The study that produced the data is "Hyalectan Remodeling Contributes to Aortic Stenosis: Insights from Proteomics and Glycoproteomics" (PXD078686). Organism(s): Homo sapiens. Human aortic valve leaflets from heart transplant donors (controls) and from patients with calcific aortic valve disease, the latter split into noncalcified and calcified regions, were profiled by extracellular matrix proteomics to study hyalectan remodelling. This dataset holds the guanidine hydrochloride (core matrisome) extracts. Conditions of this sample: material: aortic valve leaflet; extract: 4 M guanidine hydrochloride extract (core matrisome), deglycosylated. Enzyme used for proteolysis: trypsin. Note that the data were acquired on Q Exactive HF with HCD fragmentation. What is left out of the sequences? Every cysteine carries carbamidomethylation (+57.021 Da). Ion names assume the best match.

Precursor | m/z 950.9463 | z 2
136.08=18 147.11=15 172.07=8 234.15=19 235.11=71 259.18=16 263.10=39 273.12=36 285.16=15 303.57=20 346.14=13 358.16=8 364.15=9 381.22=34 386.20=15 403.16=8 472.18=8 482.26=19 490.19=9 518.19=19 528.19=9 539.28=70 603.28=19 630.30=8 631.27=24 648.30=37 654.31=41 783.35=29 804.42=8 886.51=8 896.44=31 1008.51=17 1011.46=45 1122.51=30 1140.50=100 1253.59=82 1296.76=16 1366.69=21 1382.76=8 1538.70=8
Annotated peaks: 1140.50 [y10]; 1253.59 [y11]; 235.11 [a2]; 539.28 [y5]; 1011.46 [y9]; 654.31 [y6]; 263.10 [b2]; 648.30 [b6]; 273.12 [internal TGN]; 381.22 [y3]; 896.44 [y8]; 1122.51 [y10-H2O]; 783.35 [y7]; 631.27 [b6-NH3]; 1366.69 [y12]; 518.19 [b5-NH3]; 482.26 [y4]; 234.15 [y2]; 147.11 [y1]; 386.20 [internal TGNL]; 285.16 [internal GNL]; 346.14 [b3-H2O]; 364.15 [b3]; 630.30 [b6-H2O]; 172.07 [internal GN]; 403.16 [b4-H2O]; 358.16 [internal IED]
ID: DFTGNLIEDIEDGTFSK, 0.99
Modified residues: none; Mass error: +2.2 ppm; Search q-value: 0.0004; Protein match: Mimecan (OGN, P20774); Protein's organism: Homo sapiens; Cleavage: one end was not made by the enzyme